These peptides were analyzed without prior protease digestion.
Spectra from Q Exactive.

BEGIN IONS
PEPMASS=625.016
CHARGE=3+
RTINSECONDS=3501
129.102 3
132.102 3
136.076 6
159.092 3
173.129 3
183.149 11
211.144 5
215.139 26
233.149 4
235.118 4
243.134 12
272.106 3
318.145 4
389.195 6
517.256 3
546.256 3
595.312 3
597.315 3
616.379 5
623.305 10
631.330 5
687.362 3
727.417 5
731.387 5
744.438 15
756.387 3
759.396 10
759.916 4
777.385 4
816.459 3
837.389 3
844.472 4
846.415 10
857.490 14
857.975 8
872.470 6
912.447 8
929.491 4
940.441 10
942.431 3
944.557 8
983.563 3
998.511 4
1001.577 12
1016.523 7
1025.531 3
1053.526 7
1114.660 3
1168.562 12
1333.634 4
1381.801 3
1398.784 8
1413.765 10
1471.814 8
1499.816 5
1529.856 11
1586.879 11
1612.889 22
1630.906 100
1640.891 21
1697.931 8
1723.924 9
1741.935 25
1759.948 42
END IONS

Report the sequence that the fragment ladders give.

The neutral mass calculated from the precursor m/z 625.016 and charge 3+ is 1872.026 Da.

Reading the y ions from the C-terminus, with water plus a proton (19.018) as the start:
y1 132.102: +113.084 = L/I
y2 233.149: +101.047 = T
y? 616.379: +383.230 = a stretch of undetermined residues
y? 744.438: +128.059 = Q
y? 944.557: +200.119 = perhaps L/I + S, or T + V (order unknown)
y? 1001.577: +57.020 = G
y? 1114.660: +113.083 = L/I
y? 1529.856: +415.196 = a stretch of undetermined residues
y? 1630.906: +101.050 = T
y? 1759.948: +129.042 = E
Beyond the last y ion, up to the whole peptide (MH+): 113.09 = L/I

Take a proton (1.007) as the start and read the b series from the N-terminus:
b2 243.134: +242.127 = perhaps E + L/I, or K + N (order unknown)
b? 631.330: +388.196 = a stretch of undetermined residues
b? 872.470: +241.140 = perhaps L/I + Q (order unknown)
b? 929.491: +57.021 = G
b? 1016.523: +87.032 = S
b? 1413.765: +397.242 = a stretch of undetermined residues
b? 1640.891: +227.126 = perhaps A + R, or L/I + N, or Q + V (order unknown)
b? 1741.935: +101.044 = T
MH+ minus water minus the last b ion: 113.09 = L/I

From b 631.330, y 1529.856 and the neutral mass: 287.15 = perhaps M + R, or T + W (order unknown)
From b 631.330, y 1114.660 and the neutral mass: 128.05 = Q
From b 1016.523, y 744.438 and the neutral mass: 113.08 = L/I
From b 1413.765, y 616.379 and the neutral mass: 156.10 = R

From these steps alone: LET[287.15 Da]QLGSLQR[227.126 Da]TL. Leu and Ile weigh the same, so both are written L.

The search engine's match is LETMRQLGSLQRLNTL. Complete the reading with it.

MR weighs 287.142, for the gap of 287.15.
LN weighs 227.127, for the gap of 227.126.
Whole peptide: calculated 1872.025 Da, measured 1872.026.

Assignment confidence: near certain
Matched peaks: 132.102 is y1, 215.139 is a2, 233.149 is y2, 243.134 is b2, 389.195 is internal TMR, 517.256 is internal TMRQ, 616.379 is y5, 631.330 is b5, 727.417 is y6-NH3, 744.438 is y6, 844.472 is a7, 872.470 is b7, 929.491 is b8, 944.557 is y8, 983.563 is y9-H2O, 998.511 is b9-H2O, 1001.577 is y9, 1016.523 is b9, 1114.660 is y10, 1381.801 is y12-NH3, 1413.765 is b12, 1529.856 is y13, 1612.889 is y14-H2O, 1630.906 is y14, 1640.891 is b14, 1723.924 is b15-H2O, 1741.935 is b15, 1759.948 is y15